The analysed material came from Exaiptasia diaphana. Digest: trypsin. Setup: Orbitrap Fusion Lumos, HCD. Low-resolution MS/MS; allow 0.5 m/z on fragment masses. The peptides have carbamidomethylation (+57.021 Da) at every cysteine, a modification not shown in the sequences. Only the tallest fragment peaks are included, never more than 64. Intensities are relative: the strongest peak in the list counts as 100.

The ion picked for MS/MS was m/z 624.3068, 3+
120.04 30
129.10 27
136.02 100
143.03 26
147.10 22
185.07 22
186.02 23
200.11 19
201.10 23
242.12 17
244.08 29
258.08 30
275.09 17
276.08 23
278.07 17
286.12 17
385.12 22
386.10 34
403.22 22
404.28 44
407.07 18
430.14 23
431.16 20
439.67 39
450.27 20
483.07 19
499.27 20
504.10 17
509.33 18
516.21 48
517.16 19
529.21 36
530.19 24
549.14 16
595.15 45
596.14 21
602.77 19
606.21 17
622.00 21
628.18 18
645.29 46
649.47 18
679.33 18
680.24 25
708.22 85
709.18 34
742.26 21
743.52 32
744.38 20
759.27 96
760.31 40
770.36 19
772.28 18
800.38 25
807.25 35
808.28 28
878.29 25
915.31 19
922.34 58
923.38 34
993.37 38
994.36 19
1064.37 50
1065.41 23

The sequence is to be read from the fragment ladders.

Charge 3+ and m/z 624.3068 put the neutral mass of the precursor at 1869.899 Da.

y series | from C-terminus | start H2O + H+ (19.018):
y1 147.10: +128.08 = K/Q
y2 275.09: +127.99 = K/Q
y3 403.22: +128.13 = K/Q
y4 516.21: +112.99 = L/I
y5 645.29: +129.08 = E
y6 759.27: +113.98 = N
y7 922.34: +163.07 = Y
y8 993.37: +71.03 = A
y9 1064.37: +71.00 = A
Gap from the last y ion to MH+: 806.54 = a stretch of undetermined residues

For the b series, read from the N-terminus and start from a proton (1.007):
b2 276.08: +275.07 = a gap consistent with C(+57.02) + D, or F + K/Q, or K/Q + M(+15.99)
b 595.15: +319.07 = a gap consistent with R + Y
b 708.22: +113.07 = L/I
b 807.25: +99.03 = V
b 878.29: +71.04 = A

Result: [gap 275.07][gap 319.07]LVAAYNEL(K/Q)(K/Q)(K/Q), incomplete where a mass is shown. L = Leu or Ile.

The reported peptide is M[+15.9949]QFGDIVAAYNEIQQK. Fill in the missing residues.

275.07 = M[+15.9949]Q (calculated 275.094)
319.07 = FGD (calculated 319.117)
Calculated mass 1869.893 Da; observed 1869.899 Da.

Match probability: 99%
Assigned peaks: 120.04 is imm. F, 136.02 is imm. Y, 147.10 is y1, 258.08 is y2-NH3 or b2-H2O, 275.09 is y2, 276.08 is b2, 385.12 is y3-H2O, 386.10 is y3-NH3, 403.22 is y3, 439.67 is b8++, 516.21 is y4, 517.16 is y4 isotope, 595.15 is b5, 596.14 is b5 isotope, 628.18 is y5-NH3, 645.29 is y5, 680.24 is a6, 708.22 is b6, 709.18 is b6 isotope, 742.26 is y6-NH3, 759.27 is y6, 760.31 is y6 isotope, 807.25 is b7, 878.29 is b8, 922.34 is y7, 923.38 is y7 isotope, 993.37 is y8, 994.36 is y8 isotope, 1064.37 is y9, 1065.41 is y9 isotope